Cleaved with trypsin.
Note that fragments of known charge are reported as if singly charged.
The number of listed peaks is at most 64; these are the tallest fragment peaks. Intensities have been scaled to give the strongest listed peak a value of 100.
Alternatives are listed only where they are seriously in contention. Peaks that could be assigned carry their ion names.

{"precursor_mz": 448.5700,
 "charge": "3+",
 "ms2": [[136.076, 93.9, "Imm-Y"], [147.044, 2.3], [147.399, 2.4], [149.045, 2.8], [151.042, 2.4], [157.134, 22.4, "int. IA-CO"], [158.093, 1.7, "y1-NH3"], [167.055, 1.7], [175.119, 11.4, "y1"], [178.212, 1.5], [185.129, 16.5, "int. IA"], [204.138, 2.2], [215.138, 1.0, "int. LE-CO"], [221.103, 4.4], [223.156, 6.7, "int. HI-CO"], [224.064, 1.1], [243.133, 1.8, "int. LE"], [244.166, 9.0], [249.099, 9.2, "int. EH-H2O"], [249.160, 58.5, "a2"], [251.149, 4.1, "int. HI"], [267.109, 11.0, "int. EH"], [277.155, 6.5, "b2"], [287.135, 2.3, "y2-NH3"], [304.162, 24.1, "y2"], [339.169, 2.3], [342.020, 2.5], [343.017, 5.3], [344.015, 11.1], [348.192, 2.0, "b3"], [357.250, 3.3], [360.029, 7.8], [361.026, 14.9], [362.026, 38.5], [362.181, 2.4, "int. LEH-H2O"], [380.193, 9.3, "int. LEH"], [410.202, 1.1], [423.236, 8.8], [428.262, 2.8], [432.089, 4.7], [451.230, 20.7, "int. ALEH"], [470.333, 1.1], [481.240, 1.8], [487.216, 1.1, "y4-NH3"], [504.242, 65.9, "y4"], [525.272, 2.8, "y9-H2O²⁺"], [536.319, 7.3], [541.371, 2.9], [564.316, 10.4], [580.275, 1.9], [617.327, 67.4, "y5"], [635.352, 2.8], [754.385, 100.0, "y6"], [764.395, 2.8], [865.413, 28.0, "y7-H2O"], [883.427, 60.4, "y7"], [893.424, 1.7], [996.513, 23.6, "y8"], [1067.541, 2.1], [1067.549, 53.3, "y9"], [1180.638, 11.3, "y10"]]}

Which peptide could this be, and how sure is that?
YIALEHIAEER
ID confidence: confident, 99%

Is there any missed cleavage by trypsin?
Zero.

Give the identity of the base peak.
m/z 754.385 corresponds to y6, i.e. the last 6 residues (HIAEER), charge 1+.

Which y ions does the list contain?
y1, y2, y4, y5, y6, y7, y8, y9 and y10.

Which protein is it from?
Transcription elongation regulator 1 isoform X1 (LOC113507925, A0A7E5X0I1, Trichoplusia ni), residues 1145 to 1155.